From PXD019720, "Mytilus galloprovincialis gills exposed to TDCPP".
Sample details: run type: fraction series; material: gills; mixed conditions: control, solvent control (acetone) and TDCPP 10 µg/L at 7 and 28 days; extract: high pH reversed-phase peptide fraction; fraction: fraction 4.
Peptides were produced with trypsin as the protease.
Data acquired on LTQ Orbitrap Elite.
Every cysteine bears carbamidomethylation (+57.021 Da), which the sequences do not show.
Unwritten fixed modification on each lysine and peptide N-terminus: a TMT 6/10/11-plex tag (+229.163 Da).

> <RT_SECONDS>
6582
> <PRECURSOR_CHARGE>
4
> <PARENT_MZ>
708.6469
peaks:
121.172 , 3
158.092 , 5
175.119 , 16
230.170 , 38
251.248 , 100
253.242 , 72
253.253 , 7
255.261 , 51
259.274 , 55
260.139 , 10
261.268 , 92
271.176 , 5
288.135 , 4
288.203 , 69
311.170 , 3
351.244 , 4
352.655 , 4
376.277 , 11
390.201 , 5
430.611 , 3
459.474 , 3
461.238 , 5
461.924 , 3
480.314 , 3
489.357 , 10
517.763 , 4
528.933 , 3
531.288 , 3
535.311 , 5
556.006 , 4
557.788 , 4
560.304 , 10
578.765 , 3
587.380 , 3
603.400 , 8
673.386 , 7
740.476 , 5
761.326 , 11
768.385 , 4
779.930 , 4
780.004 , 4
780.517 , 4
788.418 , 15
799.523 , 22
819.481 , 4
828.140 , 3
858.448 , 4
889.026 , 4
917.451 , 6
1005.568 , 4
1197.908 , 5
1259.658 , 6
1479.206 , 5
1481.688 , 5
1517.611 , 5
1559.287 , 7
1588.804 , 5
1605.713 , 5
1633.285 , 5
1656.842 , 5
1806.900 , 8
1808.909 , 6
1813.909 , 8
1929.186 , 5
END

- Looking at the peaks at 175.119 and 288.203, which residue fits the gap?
  The residue mass of leucine or isoleucine (L/I) is 113.084, which matches the gap of 113.084.

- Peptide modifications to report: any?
  No, none.

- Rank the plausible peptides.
  CAVLDEQKANVQKEAGDLR [secure, 99%]

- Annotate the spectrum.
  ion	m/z
y1-NH3	158.092
y1	175.119
cleaved tag	230.170
y2-NH3	271.176
y2	288.203
b1	390.201
b2	461.238
y5	531.288
b3	560.304
b4	673.386
b5	788.418
b6	917.451

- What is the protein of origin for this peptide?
  Rootletin (MGAL_10B030738, A0A8B6DTX0), residues 1286 to 1304.

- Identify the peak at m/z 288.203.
  The peak at m/z 288.203 belongs to y2, i.e. the last 2 residues (LR), charge 1+.